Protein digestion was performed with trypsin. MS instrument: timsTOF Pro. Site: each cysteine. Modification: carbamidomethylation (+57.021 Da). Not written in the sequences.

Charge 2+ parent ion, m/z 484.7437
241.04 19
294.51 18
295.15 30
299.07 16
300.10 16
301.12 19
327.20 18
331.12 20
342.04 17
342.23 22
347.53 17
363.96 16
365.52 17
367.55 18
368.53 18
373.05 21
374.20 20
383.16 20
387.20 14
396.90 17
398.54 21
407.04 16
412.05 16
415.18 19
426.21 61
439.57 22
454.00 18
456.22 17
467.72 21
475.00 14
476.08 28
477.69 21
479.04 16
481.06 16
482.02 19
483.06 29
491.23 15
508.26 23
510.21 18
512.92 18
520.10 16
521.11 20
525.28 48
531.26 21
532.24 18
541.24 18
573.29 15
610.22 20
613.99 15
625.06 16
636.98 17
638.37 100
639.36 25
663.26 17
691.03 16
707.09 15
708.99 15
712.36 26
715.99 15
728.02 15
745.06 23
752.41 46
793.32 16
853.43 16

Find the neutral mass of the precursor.
That works out to 967.473 Da: (m/z − 1.00728) × 2.

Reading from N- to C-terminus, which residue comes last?
R (arginine).

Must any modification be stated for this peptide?
No, there is none to report.

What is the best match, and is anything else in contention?
TDNLVNHR, probability 99%

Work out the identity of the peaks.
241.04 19 unassigned
294.51 18 unassigned
295.15 30 unassigned
299.07 16 unassigned
300.10 16 unassigned
301.12 19 unassigned
327.20 18 NLV internal
331.12 20 b3
342.04 17 unassigned
342.23 22 unassigned
347.53 17 unassigned
363.96 16 unassigned
365.52 17 unassigned
367.55 18 unassigned
368.53 18 unassigned
373.05 21 unassigned
374.20 20 unassigned
383.16 20 unassigned
387.20 14 unassigned
396.90 17 unassigned
398.54 21 unassigned
407.04 16 unassigned
412.05 16 unassigned
415.18 19 unassigned
426.21 61 y3
439.57 22 unassigned
454.00 18 unassigned
456.22 17 unassigned
467.72 21 unassigned
475.00 14 unassigned
476.08 28 unassigned
477.69 21 unassigned
479.04 16 unassigned
481.06 16 unassigned
482.02 19 unassigned
483.06 29 unassigned
491.23 15 unassigned
508.26 23 y4-NH3
510.21 18 unassigned
512.92 18 unassigned
520.10 16 unassigned
521.11 20 unassigned
525.28 48 y4
531.26 21 unassigned
532.24 18 unassigned
541.24 18 unassigned
573.29 15 unassigned
610.22 20 unassigned
613.99 15 unassigned
625.06 16 unassigned
636.98 17 unassigned
638.37 100 y5
639.36 25 unassigned
663.26 17 unassigned
691.03 16 unassigned
707.09 15 unassigned
708.99 15 unassigned
712.36 26 unassigned
715.99 15 unassigned
728.02 15 unassigned
745.06 23 unassigned
752.41 46 y6
793.32 16 unassigned
853.43 16 unassigned

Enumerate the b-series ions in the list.
b3.

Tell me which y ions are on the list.
y3, y4, y5 and y6.

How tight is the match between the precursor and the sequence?
Expected m/z 484.7490; deviation -11.0 ppm.

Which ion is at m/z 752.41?
Ion: y6. m/z: 752.41. Corresponds to the last 6 residues (NLVNHR), charge 1+.